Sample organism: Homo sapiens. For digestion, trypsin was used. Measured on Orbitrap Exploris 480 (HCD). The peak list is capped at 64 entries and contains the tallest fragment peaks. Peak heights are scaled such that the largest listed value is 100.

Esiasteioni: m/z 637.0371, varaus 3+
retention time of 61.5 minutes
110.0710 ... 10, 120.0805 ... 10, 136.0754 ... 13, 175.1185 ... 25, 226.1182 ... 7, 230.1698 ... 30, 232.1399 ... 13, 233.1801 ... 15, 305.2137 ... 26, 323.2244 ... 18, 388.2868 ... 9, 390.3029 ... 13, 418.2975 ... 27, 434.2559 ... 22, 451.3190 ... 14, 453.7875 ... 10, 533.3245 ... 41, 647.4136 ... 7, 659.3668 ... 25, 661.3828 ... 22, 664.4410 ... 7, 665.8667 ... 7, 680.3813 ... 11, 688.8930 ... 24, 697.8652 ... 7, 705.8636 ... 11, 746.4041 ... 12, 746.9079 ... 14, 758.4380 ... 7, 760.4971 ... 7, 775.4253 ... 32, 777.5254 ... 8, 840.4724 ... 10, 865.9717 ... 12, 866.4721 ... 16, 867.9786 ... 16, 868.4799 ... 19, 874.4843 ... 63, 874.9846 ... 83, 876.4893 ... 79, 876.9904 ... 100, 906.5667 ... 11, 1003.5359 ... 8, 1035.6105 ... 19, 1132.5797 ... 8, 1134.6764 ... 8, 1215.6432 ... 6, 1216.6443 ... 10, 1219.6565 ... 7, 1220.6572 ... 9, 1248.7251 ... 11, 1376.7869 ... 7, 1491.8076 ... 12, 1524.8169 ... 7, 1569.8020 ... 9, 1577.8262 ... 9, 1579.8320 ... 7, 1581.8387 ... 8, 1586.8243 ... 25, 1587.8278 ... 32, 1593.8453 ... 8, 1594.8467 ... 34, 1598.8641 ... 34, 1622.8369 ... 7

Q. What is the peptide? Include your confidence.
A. (+304.21)-IDQNVEELK(+304.21)GR
ID confidence: almost certain

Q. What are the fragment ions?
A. [(175.1185, "y1"), (232.1399, "y2"), (664.4410, "y3"), (777.5254, "y4"), (906.5667, "y5"), (453.7875, "y5^2"), (1035.6105, "y6"), (1134.6764, "y7"), (1248.7251, "y8"), (1376.7869, "y9"), (688.8930, "y9^2"), (1491.8076, "y10"), (746.4041, "y10^2"), (418.2975, "b1"), (533.3245, "b2"), (661.3828, "b3"), (775.4253, "b4"), (1003.5359, "b6"), (1132.5797, "b7"), (647.4136, "y3-NH3"), (760.4971, "y4-NH3"), (680.3813, "y9-NH3^2"), (390.3029, "a1"), (305.2137, "intact tag"), (746.9079, "y10^2+i")]

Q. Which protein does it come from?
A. Apolipoprotein A-IV (APOA4, P06727), residues 190 to 200.

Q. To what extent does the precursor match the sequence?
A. Calculated m/z: 637.0381; error: -1.6 ppm.

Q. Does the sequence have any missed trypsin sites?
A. Number missed: 1, directly after K9.

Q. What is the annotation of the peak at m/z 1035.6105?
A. The signal at m/z 1035.6105 corresponds to y6, namely the last 6 residues (EELKGR), charge 1+.